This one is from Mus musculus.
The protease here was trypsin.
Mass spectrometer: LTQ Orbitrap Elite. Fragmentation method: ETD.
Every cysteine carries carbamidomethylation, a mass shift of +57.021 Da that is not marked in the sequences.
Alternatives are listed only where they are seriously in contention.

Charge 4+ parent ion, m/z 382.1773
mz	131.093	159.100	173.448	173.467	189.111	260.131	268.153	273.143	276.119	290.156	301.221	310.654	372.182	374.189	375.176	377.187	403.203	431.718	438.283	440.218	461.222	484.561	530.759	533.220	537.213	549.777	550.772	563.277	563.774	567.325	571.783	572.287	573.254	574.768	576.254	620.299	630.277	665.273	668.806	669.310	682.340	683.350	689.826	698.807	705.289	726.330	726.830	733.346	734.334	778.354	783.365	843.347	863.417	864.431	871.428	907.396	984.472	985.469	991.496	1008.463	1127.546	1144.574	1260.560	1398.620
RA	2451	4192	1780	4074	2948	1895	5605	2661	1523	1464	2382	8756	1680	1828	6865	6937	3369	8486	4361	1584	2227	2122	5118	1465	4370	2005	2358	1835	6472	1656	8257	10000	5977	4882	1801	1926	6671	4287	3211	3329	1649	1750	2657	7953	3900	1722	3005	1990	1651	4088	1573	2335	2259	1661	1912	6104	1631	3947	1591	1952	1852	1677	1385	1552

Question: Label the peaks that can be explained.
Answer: 131.093: z1 +K; 268.153: z2 +H; 260.131: z4^2 +HN; 620.299: z5 +T; 310.654: z5^2; 375.176: z6^2 +E; 431.718: z7^2 +L; 689.826: z11^2; 377.187: c3 +MVE; 537.213: c4 +C; 665.273: c5 +Q; 778.354: c6 +L; 907.396: c7 +E; 1008.463: c8 +T; 573.254: c9^2 +H; 630.277: c10^2 +N; 698.807: c11^2 +H; 991.496: z8+H

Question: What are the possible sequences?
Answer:
- MVECQLETHNHK | very high, 99%

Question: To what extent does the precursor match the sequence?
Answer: Using the theoretical m/z of 382.1776, one obtains an error of -0.8 ppm.

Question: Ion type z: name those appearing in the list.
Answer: z1, z2, z4, z5, z6, z7 and z11.